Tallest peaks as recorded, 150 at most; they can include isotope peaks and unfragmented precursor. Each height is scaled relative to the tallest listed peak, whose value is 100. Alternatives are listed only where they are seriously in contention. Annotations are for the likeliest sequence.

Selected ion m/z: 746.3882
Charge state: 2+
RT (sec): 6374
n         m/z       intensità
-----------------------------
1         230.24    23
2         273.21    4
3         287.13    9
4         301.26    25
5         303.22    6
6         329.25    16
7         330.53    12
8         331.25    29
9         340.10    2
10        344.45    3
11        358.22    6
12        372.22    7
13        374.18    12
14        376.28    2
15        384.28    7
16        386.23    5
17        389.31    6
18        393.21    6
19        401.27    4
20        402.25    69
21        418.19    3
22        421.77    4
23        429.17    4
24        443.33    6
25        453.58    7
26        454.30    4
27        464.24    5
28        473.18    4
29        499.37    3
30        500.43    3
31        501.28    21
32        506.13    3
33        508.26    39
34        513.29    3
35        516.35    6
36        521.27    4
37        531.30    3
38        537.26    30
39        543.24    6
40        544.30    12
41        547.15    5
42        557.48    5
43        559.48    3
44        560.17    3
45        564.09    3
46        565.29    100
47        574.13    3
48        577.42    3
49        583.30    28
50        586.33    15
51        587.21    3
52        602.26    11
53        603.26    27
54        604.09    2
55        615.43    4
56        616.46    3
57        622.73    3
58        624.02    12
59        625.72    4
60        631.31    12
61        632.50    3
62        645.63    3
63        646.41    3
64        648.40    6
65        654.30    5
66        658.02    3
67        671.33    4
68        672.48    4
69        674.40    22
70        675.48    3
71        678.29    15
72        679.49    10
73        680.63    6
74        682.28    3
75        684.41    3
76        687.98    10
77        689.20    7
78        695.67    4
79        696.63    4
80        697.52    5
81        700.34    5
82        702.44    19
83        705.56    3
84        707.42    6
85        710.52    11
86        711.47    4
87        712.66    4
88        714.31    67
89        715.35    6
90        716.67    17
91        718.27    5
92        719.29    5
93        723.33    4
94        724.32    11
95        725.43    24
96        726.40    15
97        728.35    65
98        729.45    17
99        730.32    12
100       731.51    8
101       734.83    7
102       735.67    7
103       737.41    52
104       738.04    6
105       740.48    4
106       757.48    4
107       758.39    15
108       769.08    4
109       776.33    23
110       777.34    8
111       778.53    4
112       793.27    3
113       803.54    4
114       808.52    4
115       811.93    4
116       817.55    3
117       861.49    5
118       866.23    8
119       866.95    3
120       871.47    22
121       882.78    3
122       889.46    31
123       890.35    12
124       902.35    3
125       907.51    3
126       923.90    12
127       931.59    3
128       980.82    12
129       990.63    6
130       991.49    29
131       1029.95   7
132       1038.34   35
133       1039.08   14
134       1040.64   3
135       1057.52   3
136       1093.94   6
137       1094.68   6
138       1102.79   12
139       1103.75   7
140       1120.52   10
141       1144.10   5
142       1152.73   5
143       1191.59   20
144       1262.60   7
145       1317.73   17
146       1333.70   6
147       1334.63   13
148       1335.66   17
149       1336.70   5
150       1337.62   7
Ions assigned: 603.26 is y5+, 402.25 is y7++, 991.49 is y9+, 1120.52 is y10+, 1191.59 is y11+, 301.26 is b1+, 372.22 is b2+, 501.28 is b3+, 602.26 is b4+, 776.33 is b6+, 889.46 is b7+, 1057.52 is b9+, 1317.73 is b11+, 287.13 is y2-NH3+, 418.19 is y3-NH3+, 586.33 is y5-NH3+, 671.33 is b5-H2O+, 758.39 is b6-H2O+, 871.47 is b7-H2O+, 273.21 is a1+, 737.41 is precursor-H2O++, 587.21 is y5-NH3+ iso1, 604.09 is y5+ iso1, 777.34 is b6+ iso1
Rank 1: [+229.1629]-AAETSSIPAMER, 0.99
Calculated monoisotopic mass: 1490.7602 Da; Intensity explained: 27%; Bonds covered: 9 of 11; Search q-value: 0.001; Neutral mass: 1490.762 Da

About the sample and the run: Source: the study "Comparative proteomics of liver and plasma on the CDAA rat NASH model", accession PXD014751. The analysed material came from Rattus norvegicus. Sample conditions: strain: Han Wistar (RjHan:WI); time: 12 weeks on diet; diet: CDAA and CSAA animals mixed in one TMT plex. Proteolysis: trypsin. Instrument and fragmentation method: Orbitrap Fusion Lumos, CID. Fragment tolerance: 0.5 m/z.